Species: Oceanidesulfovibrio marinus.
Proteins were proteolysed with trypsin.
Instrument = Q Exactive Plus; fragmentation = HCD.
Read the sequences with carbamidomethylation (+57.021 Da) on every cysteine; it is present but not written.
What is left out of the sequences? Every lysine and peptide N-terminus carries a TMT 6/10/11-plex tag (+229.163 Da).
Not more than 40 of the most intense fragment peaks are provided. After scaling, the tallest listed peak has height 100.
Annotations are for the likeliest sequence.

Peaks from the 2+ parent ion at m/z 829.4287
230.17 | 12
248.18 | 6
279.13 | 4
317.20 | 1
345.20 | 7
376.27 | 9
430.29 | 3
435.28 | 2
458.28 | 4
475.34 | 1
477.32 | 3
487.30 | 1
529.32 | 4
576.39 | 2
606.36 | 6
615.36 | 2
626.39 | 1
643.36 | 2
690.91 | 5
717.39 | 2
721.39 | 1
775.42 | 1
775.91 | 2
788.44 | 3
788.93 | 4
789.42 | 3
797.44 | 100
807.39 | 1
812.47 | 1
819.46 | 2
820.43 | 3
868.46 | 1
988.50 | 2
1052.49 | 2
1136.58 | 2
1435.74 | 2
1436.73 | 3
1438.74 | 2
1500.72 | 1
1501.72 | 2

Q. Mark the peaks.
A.
cleaved tag	230.17
y1	376.27
b1	345.20
y3	606.36
b2	458.28
b3	529.32
precursor-H2O^2	820.43
y2	477.32
a2	430.29
b4	643.36
b7-CH4SO	988.50
b7	1052.49
y8-CH4SO	1136.58
a4	615.36
y4	721.39
y5	868.46
a1	317.20

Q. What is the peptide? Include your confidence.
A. DIANM[Oxidation]FDETK - 99%

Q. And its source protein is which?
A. Cyclic nucleotide-binding domain-containing protein (DQK91_00390, A0A6P1ZPJ3), residues 6 to 15.

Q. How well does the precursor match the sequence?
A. -0.4 ppm, based on a calculated m/z of 829.4290.